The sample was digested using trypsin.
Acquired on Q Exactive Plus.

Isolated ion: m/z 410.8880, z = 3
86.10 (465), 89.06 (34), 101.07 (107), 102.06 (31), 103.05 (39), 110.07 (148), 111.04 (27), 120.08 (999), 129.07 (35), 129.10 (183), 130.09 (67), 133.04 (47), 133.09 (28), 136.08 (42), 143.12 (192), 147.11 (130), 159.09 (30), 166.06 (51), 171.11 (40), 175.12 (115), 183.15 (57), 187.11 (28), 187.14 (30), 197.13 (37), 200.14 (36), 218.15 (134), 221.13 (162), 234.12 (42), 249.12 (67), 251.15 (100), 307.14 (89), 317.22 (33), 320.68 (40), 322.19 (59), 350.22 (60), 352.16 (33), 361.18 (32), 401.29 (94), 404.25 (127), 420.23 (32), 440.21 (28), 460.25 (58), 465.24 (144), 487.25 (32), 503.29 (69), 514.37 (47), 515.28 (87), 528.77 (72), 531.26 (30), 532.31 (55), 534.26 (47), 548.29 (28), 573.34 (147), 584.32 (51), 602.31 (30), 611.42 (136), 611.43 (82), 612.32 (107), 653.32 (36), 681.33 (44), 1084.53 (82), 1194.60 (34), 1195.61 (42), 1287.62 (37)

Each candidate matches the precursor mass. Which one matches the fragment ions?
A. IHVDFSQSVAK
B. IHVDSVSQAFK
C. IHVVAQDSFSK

A = IHVDFSQSVAK.

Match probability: 99%
What each peak is:
- imm. F, 120.08
- imm. L/I, 86.10
- VA-28 internal, 143.12
- y1-18, 129.10
- imm. H, 110.07
- b4, 465.24
- y2, 218.15
- y1, 147.11
- y4, 404.25
- b5, 612.32
- imm. Q, 101.07
- b2, 251.15
- y5-17, 515.28
- y1-17, 130.09
- b3, 350.22
- y5, 532.31
- a5, 584.32
- b10-17(2+), 534.26
- b6-18, 681.33
- VA internal, 171.11
- y2-18, 200.14
- y3, 317.22
- HVD internal, 352.16
- y6-17, 602.31
- SV internal, 187.11